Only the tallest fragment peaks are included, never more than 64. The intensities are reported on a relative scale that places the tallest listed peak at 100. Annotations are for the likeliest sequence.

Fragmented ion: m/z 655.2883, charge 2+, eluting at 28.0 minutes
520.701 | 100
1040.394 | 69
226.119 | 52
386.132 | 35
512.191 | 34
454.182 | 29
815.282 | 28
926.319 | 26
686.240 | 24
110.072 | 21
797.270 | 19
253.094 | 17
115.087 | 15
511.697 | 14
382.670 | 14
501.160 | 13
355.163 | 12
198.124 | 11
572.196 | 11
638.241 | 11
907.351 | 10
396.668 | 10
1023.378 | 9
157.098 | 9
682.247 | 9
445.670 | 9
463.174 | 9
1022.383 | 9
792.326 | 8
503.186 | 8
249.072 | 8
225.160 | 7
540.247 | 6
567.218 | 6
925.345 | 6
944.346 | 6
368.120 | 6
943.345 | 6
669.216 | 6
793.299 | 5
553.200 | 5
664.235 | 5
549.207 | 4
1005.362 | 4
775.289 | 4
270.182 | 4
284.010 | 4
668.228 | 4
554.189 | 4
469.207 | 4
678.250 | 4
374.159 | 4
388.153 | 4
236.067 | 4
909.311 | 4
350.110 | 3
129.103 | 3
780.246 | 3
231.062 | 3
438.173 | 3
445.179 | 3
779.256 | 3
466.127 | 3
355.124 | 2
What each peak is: 110.072 -> Imm-H, 129.103 -> a2, 157.098 -> b2, 198.124 -> internal PQ-CO, 226.119 -> internal PQ, 231.062 -> y2-H2O, 249.072 -> y2, 253.094 -> internal DH, 270.182 -> b3, 355.163 -> internal PQE, 368.120 -> y3-H2O, 386.132 -> y3, 438.173 -> internal NADH, 463.174 -> y8-H2O++, 469.207 -> internal PQEN, 501.160 -> y4, 511.697 -> y9-H2O++, 512.191 -> y9-NH3++, 520.701 -> y9++, 554.189 -> y5-H2O, 572.196 -> y5, 668.228 -> y6-H2O, 669.216 -> y6-NH3, 686.240 -> y6, 797.270 -> y7-H2O, 815.282 -> y7, 926.319 -> y8-NH3, 943.345 -> y8, 944.346 -> y8 isotope, 1022.383 -> y9-H2O, 1023.378 -> y9-H2O isotope, 1040.394 -> y9
Leading candidate: VGIPQENADHDD (high, 99%)
Modified residues: none | Precursor mass error: +2.9 ppm | Matched intensity: 73% | Bond coverage: 9 of 11 | Protein's organism: Homo sapiens | Observed mass: 1308.562 Da

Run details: Species sampled: Homo sapiens. Method used for fragmentation: HCD.